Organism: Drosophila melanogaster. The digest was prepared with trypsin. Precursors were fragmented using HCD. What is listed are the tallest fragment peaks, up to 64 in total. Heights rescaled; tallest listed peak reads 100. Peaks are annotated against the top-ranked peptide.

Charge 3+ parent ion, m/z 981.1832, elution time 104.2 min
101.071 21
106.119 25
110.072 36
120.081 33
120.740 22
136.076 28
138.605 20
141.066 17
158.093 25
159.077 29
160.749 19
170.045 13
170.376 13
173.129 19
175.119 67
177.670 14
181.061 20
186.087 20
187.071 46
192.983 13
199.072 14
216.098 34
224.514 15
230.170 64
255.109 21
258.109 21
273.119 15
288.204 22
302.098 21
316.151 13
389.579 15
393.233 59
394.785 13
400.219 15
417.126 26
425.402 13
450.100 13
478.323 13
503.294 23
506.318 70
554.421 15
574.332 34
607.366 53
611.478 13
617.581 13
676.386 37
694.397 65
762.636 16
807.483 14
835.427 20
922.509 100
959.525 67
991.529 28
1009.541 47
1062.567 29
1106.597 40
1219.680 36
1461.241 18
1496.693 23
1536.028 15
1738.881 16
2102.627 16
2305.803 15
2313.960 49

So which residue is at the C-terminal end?
Arginine, i.e. R.

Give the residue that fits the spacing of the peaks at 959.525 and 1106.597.
That is a gap of 147.072, so it matches phenylalanine (F) (residue mass 147.068).

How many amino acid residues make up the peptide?
Length: 25 residues.

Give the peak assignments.
101.07 is Q immonium, 120.08 is F immonium, 136.08 is Y immonium, 141.07 is internal SA-H2O, 158.09 is y1-NH3, 159.08 is internal SA, 175.12 is y1, 186.09 is internal GQ, 187.07 is internal GE, 216.10 is internal QS, 230.17 is tag ion, 255.11 is internal GQS-H2O, 258.11 is internal AGE, 273.12 is internal GQS, 288.20 is y2, 302.10 is internal GED, 316.15 is internal SLD, 393.23 is b1, 400.22 is internal QSIA, 417.13 is internal GEDD, 478.32 is a2, 503.29 is y4, 506.32 is b2, 574.33 is y5, 607.37 is b3, 676.39 is b4-H2O, 694.40 is b4, 807.48 is b5, 922.51 is b6, 959.53 is y9, 991.53 is b7-H2O, 1009.54 is b7, 1062.57 is b8-H2O, 1106.60 is y10, 1219.68 is y11, 1496.69 is b12

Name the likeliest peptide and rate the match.
[TMT6plex]-YITSLDSAGEDDLIIFGQSIASQLR
Confidence in the match: 0.99

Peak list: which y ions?
y1, y2, y4, y5, y9, y10 and y11.